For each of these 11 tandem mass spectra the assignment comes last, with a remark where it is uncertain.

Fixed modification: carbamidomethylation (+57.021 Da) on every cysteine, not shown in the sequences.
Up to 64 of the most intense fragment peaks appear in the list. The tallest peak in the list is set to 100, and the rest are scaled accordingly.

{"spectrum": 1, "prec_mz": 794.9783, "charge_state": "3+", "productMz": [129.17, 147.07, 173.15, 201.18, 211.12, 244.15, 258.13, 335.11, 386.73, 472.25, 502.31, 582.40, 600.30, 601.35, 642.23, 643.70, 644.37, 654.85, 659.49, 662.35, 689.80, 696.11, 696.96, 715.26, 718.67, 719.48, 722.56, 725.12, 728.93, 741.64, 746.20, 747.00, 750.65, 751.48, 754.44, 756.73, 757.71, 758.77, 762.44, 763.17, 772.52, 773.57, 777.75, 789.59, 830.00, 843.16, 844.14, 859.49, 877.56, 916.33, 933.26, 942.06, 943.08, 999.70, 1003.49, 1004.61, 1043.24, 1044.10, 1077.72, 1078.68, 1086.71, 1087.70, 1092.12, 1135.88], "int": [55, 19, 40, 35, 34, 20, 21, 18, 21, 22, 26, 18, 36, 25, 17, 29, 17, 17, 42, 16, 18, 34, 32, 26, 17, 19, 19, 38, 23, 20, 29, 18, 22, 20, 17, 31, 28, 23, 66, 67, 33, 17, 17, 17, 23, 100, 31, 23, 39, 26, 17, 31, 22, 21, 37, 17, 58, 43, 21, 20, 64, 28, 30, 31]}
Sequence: LSSDES[Phospho]PRNPGCSGSGDQHCR (0.98)
Bonds covered: 12 of 20
Organism: Homo sapiens
Labelled peaks: 335.11 is y2 +CR; 472.25 is y3 +H; 600.30 is y4 +Q; 715.26 is y5 +D; 772.52 is y6 +G; 386.73 is y6++; 859.49 is y7 +S; 916.33 is y8 +G; 1003.49 is y9 +S; 502.31 is y9++; 659.49 is y12++ +PGC; 843.16 is y15++ +PRN; 1092.12 is y19++; 1135.88 is y20++ +S; 201.18 is b2 +LS; 877.56 is y16-H3PO4++; 942.06 is y17-H3PO4++; 999.70 is y18-H3PO4++; 1043.24 is y19-H3PO4++; 1086.71 is y20-H3PO4++; 642.23 is b12-H3PO4++; 173.15 is a2; 762.44 is prec-H3PO4+++; 773.57 is y6 M+1; 1004.61 is y9 M+1

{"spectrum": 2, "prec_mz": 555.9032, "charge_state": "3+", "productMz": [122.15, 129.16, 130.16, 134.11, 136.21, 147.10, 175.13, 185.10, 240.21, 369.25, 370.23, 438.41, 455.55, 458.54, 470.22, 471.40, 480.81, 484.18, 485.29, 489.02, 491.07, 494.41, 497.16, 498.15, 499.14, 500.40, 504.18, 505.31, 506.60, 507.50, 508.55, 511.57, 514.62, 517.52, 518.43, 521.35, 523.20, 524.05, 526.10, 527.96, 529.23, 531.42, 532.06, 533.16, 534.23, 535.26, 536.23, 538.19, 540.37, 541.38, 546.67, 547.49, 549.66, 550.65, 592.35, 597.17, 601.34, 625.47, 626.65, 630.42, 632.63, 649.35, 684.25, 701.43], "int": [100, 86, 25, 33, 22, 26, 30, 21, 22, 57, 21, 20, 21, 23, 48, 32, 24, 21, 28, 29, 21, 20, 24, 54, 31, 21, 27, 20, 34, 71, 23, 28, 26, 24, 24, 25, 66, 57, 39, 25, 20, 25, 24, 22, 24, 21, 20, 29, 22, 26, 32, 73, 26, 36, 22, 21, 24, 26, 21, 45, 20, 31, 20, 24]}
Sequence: EKES[Phospho]PGGAEACTPPR (0.98)
Bonds covered: 5 of 14
Organism: Homo sapiens
Labelled peaks: 175.13 is y1 +R; 369.25 is y3 +PP; 470.22 is y4 +T; 630.42 is y5 +C; 701.43 is y6 +A; 649.35 is b12++; 523.20 is prec-H3PO4+++

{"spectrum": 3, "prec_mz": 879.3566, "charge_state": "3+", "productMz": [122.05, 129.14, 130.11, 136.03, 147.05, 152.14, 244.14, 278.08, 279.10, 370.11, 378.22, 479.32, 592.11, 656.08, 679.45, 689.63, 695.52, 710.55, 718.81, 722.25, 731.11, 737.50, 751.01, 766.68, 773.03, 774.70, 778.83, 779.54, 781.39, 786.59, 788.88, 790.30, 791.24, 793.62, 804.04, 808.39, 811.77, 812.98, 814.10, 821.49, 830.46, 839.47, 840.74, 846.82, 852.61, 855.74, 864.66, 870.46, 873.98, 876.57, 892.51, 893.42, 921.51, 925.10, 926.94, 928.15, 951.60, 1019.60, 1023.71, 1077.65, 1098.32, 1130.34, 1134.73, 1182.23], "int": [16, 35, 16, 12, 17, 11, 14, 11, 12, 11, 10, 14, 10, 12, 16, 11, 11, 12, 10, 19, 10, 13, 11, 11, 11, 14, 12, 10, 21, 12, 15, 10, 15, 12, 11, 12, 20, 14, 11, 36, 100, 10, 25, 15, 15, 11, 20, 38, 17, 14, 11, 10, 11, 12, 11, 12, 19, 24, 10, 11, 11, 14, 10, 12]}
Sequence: KGGSYTQAASSDS[Phospho]AQGS[Phospho]DVSLTACK (0.50) / KGGSYTQAASS[Phospho]DSAQGS[Phospho]DVSLTACK (0.25) / KGGSYTQAAS[Phospho]SDSAQGS[Phospho]DVSLTACK (0.10) / KGGSYTQAASS[Phospho]DS[Phospho]AQGSDVSLTACK (0.05)
Too few site-determining ions to place the modification firmly.
Organism: Homo sapiens
Labelled peaks (best match): 147.05 is y1 +K; 378.22 is y3 +AC; 479.32 is y4 +T; 679.45 is y6 +SL; 722.25 is b7; 793.62 is b8 +A; 864.66 is b9 +A; 951.60 is b10 +S; 788.88 is b16++; 1130.34 is b22++; 129.14 is y1-H2O; 876.57 is y8-NH3; 1019.60 is y10-H3PO4; 751.01 is y14-H3PO4++; 846.82 is prec-H3PO4+++; 136.03 is imm Y

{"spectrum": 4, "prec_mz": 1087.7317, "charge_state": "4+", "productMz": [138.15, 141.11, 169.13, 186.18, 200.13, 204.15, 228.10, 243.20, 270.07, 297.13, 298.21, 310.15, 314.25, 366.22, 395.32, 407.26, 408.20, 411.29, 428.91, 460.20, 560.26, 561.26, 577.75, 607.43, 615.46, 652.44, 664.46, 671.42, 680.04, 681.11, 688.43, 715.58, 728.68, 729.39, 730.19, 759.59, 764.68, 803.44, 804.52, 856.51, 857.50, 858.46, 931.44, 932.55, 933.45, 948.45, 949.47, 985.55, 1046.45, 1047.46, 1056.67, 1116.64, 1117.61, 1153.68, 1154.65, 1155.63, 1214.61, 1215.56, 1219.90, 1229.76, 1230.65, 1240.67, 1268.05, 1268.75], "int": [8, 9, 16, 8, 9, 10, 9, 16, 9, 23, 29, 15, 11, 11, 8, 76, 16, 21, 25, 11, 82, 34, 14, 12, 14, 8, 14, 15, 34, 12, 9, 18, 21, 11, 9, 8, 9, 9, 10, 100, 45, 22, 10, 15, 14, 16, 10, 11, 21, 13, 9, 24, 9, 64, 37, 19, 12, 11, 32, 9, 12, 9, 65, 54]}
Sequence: unidentified

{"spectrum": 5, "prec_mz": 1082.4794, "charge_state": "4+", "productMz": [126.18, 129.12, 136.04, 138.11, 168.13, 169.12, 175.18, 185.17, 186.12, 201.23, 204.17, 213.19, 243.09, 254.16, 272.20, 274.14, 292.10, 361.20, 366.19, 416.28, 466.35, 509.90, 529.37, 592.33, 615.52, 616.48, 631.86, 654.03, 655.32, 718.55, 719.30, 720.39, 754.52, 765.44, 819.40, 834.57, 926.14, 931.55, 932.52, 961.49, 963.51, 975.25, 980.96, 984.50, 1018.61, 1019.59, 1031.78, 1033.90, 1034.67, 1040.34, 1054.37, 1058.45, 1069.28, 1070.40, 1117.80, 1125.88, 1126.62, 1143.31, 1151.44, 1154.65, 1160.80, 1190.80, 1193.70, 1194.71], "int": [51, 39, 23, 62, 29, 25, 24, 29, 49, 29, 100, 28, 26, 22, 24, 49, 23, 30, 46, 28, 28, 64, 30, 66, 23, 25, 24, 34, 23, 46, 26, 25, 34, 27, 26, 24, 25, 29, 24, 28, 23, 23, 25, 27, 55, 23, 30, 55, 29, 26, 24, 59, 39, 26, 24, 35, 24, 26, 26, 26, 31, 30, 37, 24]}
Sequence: KFESINDETELEALCAEIASQHLATES[Phospho]PDSPNKPCCR (0.75) / KFESINDETELEALCAEIASQHLAT[Phospho]ESPDSPNKPCCR (0.20)
Too few site-determining ions to place the modification firmly.
Organism: Homo sapiens
Labelled peaks (best match): 175.18 is y1 +R; 592.33 is y4 +PCC; 931.55 is y7 +PNK; 466.35 is y7++; 1018.61 is y8 +S; 509.90 is y8++; 963.51 is b8; 1193.70 is b10 +TE; 654.03 is b11++ +L; 718.55 is b12++ +E; 765.44 is y13-H3PO4++; 1069.28 is y19-H3PO4++; 834.57 is y6 or b7; 926.14 is b16++ or y16-H3PO4++; 1125.88 is y20-H3PO4++ or b20++; 1058.45 is prec-H3PO4++++; 1019.59 is y8 M+1; 1194.71 is b10 M+1

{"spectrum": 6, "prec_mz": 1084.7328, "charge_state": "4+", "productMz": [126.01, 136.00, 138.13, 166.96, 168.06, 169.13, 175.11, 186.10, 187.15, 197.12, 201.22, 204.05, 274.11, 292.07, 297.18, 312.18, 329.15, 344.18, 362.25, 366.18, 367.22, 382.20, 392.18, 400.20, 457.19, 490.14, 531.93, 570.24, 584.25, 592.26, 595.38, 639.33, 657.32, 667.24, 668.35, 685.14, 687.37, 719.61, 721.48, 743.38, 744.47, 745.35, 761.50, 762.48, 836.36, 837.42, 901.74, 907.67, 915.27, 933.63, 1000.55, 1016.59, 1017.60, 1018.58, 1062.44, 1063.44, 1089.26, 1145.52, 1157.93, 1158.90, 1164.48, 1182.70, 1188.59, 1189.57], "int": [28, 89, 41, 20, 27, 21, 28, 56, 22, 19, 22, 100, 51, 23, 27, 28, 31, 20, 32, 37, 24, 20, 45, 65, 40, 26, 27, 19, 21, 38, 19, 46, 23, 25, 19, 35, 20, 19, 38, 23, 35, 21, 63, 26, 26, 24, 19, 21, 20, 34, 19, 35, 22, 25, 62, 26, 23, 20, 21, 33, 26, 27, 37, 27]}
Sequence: none found

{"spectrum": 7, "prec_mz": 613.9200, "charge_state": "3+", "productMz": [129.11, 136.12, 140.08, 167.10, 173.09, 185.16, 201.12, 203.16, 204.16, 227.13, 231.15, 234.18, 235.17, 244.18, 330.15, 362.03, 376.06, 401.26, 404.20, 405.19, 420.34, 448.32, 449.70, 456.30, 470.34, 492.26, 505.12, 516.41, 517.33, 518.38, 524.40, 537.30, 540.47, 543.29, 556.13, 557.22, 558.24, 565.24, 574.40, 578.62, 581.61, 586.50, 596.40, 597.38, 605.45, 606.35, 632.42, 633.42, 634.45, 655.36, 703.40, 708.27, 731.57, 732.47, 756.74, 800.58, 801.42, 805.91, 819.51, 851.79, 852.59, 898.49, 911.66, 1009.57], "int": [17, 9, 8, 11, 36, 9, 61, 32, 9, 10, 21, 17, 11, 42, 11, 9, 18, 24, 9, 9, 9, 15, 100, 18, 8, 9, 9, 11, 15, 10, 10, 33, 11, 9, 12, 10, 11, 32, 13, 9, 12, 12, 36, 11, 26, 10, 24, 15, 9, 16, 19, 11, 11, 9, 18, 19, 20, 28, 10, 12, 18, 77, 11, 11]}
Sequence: TEPHDSDCS[Phospho]VDLGISK (0.70) / TEPHDS[Phospho]DCSVDLGISK (0.30)
Too few site-determining ions to place the modification firmly.
Organism: Homo sapiens
Labelled peaks (best match): 234.18 is y2 +SK; 404.20 is y4 +GI; 517.33 is y5 +L; 632.42 is y6 +D; 731.57 is y7 +V; 898.49 is y8 +S[Phospho]; 449.70 is y8++; 537.30 is y14+++; 231.15 is b2 +TE; 129.11 is y1-H2O; 203.16 is a2; 756.74 is y13++ or y14-H3PO4++; 581.61 is prec-H3PO4+++

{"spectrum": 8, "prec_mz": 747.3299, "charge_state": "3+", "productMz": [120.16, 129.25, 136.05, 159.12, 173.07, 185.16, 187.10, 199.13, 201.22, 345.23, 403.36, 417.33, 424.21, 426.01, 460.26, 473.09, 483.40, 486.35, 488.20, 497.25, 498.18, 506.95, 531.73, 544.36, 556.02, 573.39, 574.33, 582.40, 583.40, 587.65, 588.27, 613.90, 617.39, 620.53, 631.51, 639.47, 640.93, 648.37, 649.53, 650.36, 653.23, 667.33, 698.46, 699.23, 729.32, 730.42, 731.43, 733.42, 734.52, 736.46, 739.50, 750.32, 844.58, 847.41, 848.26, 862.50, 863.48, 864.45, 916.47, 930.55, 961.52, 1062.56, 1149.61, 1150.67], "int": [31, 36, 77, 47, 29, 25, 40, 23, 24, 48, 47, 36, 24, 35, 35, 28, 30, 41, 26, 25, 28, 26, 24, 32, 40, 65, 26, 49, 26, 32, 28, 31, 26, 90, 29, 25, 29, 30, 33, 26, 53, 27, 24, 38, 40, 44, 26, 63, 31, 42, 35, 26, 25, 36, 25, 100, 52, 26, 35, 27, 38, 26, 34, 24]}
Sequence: SHESLLS[Phospho]PCSTVECLDLGR (0.50) / S[Phospho]HESLLSPCSTVECLDLGR (0.45)
Too few site-determining ions to place the modification firmly.
Organism: Homo sapiens
Labelled peaks (best match): 345.23 is y3 +LGR; 173.07 is y3++; 460.26 is y4 +D; 573.39 is y5 +L; 733.42 is y6 +C; 862.50 is y7 +E; 961.52 is y8 +V; 1062.56 is y9 +T; 531.73 is y9++; 1149.61 is y10 +S; 667.33 is b6; 736.46 is b7-H3PO4; 417.33 is b8-H3PO4++; 497.25 is b9-H3PO4++; 631.51 is b11-H2O++; 574.33 is y5 M+1; 734.52 is y6 M+1; 863.48 is y7 M+1; 1150.67 is y10 M+1

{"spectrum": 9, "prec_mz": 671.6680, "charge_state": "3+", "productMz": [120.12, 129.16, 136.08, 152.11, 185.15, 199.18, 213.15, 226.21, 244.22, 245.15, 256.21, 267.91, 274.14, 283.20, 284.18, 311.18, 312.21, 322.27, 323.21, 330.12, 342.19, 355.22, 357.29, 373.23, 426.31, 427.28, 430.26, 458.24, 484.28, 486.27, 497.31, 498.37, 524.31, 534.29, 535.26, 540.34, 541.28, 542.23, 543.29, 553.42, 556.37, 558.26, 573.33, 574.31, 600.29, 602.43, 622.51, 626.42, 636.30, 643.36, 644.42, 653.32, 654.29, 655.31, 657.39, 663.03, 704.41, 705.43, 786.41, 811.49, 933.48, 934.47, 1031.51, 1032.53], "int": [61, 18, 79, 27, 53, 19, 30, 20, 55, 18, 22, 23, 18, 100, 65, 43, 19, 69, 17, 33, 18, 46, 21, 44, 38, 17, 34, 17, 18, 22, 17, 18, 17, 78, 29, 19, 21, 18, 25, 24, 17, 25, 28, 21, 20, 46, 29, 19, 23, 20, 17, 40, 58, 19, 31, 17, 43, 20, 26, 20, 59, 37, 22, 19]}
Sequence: no confident match

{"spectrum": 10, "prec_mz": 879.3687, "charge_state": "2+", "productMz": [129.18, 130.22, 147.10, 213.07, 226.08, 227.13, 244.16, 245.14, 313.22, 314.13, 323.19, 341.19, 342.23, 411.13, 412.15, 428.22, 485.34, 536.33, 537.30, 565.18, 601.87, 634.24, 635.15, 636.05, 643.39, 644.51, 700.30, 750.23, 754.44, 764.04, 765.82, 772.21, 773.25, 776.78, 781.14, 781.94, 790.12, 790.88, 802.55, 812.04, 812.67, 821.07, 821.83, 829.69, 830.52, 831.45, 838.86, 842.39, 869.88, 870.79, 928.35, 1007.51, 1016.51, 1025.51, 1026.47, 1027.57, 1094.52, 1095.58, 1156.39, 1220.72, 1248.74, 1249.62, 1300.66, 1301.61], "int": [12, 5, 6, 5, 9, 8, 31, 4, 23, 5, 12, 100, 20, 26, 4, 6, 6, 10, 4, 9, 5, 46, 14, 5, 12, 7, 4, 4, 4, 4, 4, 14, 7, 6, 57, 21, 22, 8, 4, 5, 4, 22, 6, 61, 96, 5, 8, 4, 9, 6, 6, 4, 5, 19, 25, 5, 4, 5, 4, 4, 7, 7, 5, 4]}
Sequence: no confident match

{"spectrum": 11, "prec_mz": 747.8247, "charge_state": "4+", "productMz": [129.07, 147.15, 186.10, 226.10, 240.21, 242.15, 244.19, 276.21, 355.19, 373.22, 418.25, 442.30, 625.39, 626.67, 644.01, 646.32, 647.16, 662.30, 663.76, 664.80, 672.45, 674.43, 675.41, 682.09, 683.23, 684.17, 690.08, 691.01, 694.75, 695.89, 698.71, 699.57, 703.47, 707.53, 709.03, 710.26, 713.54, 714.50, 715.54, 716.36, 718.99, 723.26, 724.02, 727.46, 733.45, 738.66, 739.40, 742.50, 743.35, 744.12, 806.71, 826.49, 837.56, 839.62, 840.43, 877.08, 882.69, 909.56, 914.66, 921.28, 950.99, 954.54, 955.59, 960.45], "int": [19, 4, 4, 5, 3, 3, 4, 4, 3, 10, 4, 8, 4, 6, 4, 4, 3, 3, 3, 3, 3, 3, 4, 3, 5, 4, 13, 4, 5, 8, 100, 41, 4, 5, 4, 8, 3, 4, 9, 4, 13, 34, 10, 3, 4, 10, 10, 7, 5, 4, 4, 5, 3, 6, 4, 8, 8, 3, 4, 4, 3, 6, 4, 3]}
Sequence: unknown

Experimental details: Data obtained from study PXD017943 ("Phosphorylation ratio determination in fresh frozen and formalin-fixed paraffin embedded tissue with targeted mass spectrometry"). The sample was prepared from Homo sapiens. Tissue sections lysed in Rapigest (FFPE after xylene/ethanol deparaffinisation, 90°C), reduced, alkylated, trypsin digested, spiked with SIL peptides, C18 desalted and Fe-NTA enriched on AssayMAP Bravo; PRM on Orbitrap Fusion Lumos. Which instrument? Orbitrap Fusion Lumos. Fragment masses are of low resolution, good to about 0.5 m/z.